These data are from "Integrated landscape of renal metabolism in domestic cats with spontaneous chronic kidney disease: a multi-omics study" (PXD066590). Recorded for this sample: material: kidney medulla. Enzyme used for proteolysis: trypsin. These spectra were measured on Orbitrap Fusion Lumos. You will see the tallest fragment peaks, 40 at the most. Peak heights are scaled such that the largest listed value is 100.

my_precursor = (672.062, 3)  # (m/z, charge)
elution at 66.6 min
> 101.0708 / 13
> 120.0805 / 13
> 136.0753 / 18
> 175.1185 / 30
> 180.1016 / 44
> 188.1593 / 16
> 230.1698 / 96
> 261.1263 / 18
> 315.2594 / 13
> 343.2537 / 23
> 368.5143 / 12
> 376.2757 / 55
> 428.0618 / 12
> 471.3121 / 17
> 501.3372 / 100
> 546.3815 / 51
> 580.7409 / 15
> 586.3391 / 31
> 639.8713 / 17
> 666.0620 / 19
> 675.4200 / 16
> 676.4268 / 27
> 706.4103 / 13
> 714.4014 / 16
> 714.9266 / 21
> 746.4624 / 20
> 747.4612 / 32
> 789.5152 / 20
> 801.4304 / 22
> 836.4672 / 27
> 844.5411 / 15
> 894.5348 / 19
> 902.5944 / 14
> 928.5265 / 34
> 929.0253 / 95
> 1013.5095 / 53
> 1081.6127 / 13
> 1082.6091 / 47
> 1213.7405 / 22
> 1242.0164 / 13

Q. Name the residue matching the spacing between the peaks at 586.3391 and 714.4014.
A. Gap: 128.0623 | Match: glutamine (Q) | Residue mass: 128.0586

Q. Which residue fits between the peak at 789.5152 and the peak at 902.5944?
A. Gap of 113.0792 observed, consistent with residue mass 113.0841 for leucine or isoleucine (L/I).

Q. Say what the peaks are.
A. 175.1185 is y1 +R, 789.5152 is y5, 902.5944 is y6 +L, 501.3372 is y7^2+ +V, 1213.7405 is y9 +PD, 714.9266 is y11^2+ +QS, 836.4672 is y13^2+ +QD, 343.2537 is b1 +(+229.16)-L, 471.3121 is b2 +Q, 586.3391 is b3 +D, 714.4014 is b4 +Q, 801.4304 is b5 +S, 1013.5095 is b7 +PD, 706.4103 is y11-NH3^2+, 315.2594 is a1, 666.0620 is parent-H2O^3+, 101.0708 is immonium Q, 230.1698 is cleaved tag

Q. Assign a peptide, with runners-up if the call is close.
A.
1. (+229.16)-LQDQSPDVLSAK(+229.16)VR 0.99

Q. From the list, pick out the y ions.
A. y1, y5, y6, y7, y9, y11 and y13.

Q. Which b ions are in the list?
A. b1, b2, b3, b4, b5 and b7.

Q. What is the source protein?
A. Inter-alpha-trypsin inhibitor heavy chain 4 (ITIH4, A0ABI7XZM6), residues 551 to 564.